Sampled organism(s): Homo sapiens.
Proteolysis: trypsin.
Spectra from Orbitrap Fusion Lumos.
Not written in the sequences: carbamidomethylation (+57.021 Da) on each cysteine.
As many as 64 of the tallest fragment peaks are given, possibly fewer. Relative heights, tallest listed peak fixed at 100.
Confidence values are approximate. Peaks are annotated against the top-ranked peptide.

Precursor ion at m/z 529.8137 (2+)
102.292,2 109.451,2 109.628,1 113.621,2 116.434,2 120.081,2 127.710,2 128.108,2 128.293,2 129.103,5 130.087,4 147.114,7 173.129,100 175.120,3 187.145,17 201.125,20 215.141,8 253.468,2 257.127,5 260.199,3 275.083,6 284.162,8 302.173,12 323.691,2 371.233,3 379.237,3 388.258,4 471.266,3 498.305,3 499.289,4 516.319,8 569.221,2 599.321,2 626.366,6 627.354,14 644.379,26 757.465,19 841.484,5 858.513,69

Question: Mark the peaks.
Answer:
- y1-H2O, 129.10
- y1-NH3, 130.09
- y1, 147.11
- a2, 173.13
- int(IT-CO), 187.15
- b2, 201.13
- int(IT), 215.14
- int(QQ), 257.13
- y2, 260.20
- b3-H2O, 284.16
- b3, 302.17
- y3-NH3, 371.23
- y6++, 379.24
- y3, 388.26
- y4-H2O, 498.31
- y4-NH3, 499.29
- y4, 516.32
- y5-NH3, 627.35
- y5, 644.38
- y6, 757.47
- y7-NH3, 841.48
- y7, 858.51

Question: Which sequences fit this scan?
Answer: SITLQQQLK
ID confidence: high

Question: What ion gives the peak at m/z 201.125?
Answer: The ion at m/z 201.125 is b2, corresponding to the first 2 residues (SI), charge 1+.

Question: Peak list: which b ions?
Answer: b2 and b3.

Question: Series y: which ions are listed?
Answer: y1, y2, y3, y4, y5, y6 and y7.

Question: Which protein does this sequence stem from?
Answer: DNA topoisomerase 1 (TOP1, P11387), residues 595 to 603.